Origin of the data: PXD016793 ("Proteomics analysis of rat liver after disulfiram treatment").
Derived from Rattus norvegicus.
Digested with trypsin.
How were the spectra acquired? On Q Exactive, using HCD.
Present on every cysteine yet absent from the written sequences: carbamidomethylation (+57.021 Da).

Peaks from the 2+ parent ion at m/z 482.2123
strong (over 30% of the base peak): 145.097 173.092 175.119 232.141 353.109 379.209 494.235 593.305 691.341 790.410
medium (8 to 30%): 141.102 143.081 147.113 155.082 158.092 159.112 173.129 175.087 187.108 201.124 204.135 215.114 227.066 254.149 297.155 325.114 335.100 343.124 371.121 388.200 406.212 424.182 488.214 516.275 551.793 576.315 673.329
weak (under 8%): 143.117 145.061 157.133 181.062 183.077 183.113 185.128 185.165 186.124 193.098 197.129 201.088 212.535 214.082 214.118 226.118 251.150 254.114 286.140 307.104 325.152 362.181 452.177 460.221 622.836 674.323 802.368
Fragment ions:
- 175.119: y1
- 232.141: y2
- 379.209: y3
- 494.235: y4
- 593.305: y5
- 297.155: y5²⁺
- 227.066: b2
- 371.121: b4
- 158.092: y1-NH3
- 215.114: y2-NH3
- 362.181: y3-NH3
- 353.109: b4-H2O
- 452.177: b5-H2O
- 343.124: a4
Suggested sequence: [Gln->pyro-Glu]-QDGSVDFGR
Match confidence: 99%
Mass error: +0.7 ppm; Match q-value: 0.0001; Protein match: Fibrinogen beta chain (Fgb, P14480); Species: Rattus norvegicus; Neutral mass: 962.410 Da